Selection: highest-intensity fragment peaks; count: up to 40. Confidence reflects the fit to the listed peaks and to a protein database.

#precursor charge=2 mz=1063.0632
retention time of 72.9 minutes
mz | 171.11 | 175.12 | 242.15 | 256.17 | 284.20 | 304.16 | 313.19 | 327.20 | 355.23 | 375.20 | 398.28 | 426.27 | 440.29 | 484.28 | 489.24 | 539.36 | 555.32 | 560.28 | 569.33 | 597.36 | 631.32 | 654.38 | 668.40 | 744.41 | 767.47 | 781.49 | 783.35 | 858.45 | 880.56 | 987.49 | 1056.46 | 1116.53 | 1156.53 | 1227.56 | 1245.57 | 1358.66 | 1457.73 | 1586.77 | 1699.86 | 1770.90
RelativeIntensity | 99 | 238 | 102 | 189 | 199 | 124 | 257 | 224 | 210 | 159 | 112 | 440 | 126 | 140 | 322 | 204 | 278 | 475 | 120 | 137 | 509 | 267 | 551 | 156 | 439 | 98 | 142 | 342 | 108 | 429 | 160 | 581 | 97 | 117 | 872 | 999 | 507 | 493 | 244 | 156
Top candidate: VAIAALEVLEEENLAANAER
Reliability: near certain, 99%
Other contenders: none
Modified residues: none
Chemical formula: C91H153N25O33
Precursor mass error: +2.6 ppm
Explained intensity: 83%
Bond coverage: 18 of 19
Taxon: Danio rerio
Assignments: 1358.66 = y12, 1245.57 = y11, 1116.53 = y10, 668.40 = b7, 631.32 = y6, 1457.73 = y13, 1586.77 = y14, 560.28 = y5, 426.27 = b5, 767.47 = b8, 987.49 = y9, 858.45 = y8, 489.24 = y4, 1699.86 = y15, 175.12 = y1, 327.20 = int. AIAA, 355.23 = b4, 539.36 = b6, 284.20 = b3, 256.17 = int. AIA, 375.20 = y3, 1770.90 = y16, 744.41 = y7, 304.16 = y2, 1227.56 = y11-18, 398.28 = a5, 880.56 = b9, 171.11 = b2

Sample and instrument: Derived from Danio rerio. The sample: material: gastrointestinal tract. The proteins had been digested by trypsin. Instrument and fragmentation method: Q Exactive HF, HCD.